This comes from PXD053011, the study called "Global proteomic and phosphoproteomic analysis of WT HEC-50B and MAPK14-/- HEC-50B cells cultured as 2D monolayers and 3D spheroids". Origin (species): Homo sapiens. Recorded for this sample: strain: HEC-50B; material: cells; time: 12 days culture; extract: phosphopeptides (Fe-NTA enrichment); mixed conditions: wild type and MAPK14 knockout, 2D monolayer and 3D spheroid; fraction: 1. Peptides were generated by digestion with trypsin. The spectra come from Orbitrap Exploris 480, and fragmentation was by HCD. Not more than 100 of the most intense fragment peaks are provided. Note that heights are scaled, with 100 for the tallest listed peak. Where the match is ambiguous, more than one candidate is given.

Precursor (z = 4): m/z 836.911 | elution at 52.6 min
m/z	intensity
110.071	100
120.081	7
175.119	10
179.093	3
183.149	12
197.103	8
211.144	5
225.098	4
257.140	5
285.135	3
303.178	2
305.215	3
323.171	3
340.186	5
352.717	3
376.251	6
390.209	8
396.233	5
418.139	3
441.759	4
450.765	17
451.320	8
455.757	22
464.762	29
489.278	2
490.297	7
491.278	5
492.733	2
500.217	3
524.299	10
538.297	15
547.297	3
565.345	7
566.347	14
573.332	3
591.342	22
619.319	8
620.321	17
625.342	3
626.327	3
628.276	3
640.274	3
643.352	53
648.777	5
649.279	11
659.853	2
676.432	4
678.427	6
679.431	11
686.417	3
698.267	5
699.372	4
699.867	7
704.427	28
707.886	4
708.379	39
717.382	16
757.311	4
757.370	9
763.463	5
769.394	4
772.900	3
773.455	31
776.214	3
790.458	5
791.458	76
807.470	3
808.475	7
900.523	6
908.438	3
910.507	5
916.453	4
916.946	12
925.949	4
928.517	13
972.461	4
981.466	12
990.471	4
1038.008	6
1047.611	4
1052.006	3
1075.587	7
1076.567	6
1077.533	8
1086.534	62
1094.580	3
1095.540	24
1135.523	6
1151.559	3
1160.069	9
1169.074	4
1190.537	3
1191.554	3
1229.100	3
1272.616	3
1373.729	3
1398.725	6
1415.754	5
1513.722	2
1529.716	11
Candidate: [TMTpro]-ANTLSHFPIEC[Carbamidomethyl]QEPPQPARGS[Phospho]PGVSQR
Posterior probability: 99%
Runners-up: none
Mods: a TMTpro tag on the N-terminus, carbamidomethylation on C11 and phosphorylation on S21
Molecular formula: C134[13C]7H224N41[15N]2O47PS
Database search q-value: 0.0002
Identified fragments: {"175.119": "y1 +R", "303.178": "y2 +Q", "390.209": "y3 +S", "489.278": "y4 +V", "643.352": "y6 +PG", "1191.554": "y11", "1513.722": "y14 +PPQ", "757.370": "y14++", "1135.523": "y20++", "990.471": "y26+++", "376.251": "b1 +[TMTpro]-A", "490.297": "b2 +N", "591.342": "b3 +T", "704.427": "b4 +L", "791.458": "b5 +S", "928.517": "b6 +H", "464.762": "b6++", "1075.587": "b7 +F", "538.297": "b7++", "707.886": "b10++ +PIE", "916.453": "b13++ +C[Carbamidomethyl]QE", "1077.533": "b16++ +PPQ", "625.342": "y6-H2O", "626.327": "y6-NH3", "769.394": "y8-H3PO4", "547.297": "y11-H3PO4++", "659.853": "y13-H3PO4++", "1415.754": "y14-H3PO4", "708.379": "y14-H3PO4++", "772.900": "y15-H3PO4++", "916.946": "y17-H3PO4++", "981.466": "y18-H3PO4++", "1038.008": "y19-H3PO4++", "1086.534": "y20-H3PO4++", "1160.069": "y21-H3PO4++", "573.332": "b3-H2O", "686.417": "b4-H2O", "773.455": "b5-H2O", "910.507": "b6-H2O", "455.757": "b6-H2O++", "699.372": "b10-NH3++", "676.432": "a4", "763.463": "a5", "900.523": "a6", "183.149": "internal-PI-CO", "197.103": "internal-SH-CO", "211.144": "internal-PI", "225.098": "internal-SH", "257.140": "internal-HF-CO", "285.135": "internal-HF", "323.171": "internal-PPQ", "340.186": "internal-PIE", "418.139": "internal-EC[Carbamidomethyl]Q", "500.217": "internal-PIEC[Carbamidomethyl]", "628.276": "internal-PIEC[Carbamidomethyl]Q", "110.071": "H immonium", "120.081": "F immonium", "305.215": "whole tag"}